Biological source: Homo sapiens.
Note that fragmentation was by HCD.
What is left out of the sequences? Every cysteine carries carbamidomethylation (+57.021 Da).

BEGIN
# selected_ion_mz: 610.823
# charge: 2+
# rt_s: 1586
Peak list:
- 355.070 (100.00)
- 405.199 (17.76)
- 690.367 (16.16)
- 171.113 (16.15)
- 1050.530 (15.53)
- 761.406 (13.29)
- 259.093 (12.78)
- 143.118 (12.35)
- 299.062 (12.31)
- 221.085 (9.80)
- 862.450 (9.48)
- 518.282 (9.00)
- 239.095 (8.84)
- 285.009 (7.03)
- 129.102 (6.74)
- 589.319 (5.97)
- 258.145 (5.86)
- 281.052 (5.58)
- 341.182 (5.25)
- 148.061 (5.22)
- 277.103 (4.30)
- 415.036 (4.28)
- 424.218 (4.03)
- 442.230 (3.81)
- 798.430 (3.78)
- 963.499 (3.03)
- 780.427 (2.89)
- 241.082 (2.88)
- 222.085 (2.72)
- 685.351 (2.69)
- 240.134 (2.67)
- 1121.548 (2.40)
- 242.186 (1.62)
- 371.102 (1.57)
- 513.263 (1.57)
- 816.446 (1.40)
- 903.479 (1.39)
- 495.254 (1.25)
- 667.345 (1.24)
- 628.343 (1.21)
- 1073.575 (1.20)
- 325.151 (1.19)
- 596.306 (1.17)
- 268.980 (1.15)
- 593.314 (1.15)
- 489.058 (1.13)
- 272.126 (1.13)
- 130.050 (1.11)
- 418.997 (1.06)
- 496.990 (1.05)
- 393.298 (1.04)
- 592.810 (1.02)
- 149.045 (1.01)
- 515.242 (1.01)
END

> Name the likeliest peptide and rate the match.
VASTTATALKEE (confident, 99%)

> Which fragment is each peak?
y(1)-H2O 130.050
a(2) 143.118
y(1) 148.061
b(2) 171.113
b(3)-H2O 240.134
LK internal 242.186
b(3) 258.145
y(2)-H2O 259.093
y(2) 277.103
b(4)-H2O 341.182
y(3) 405.199
b(5)-H2O 442.230
b(6)-H2O 513.263
y(4) 518.282
y(5) 589.319
b(8)-H2O 685.351
y(6) 690.367
y(7) 761.406
b(9)-H2O 798.430
b(9) 816.446
y(8) 862.450
y(9) 963.499
y(10) 1050.530
b(11) 1073.575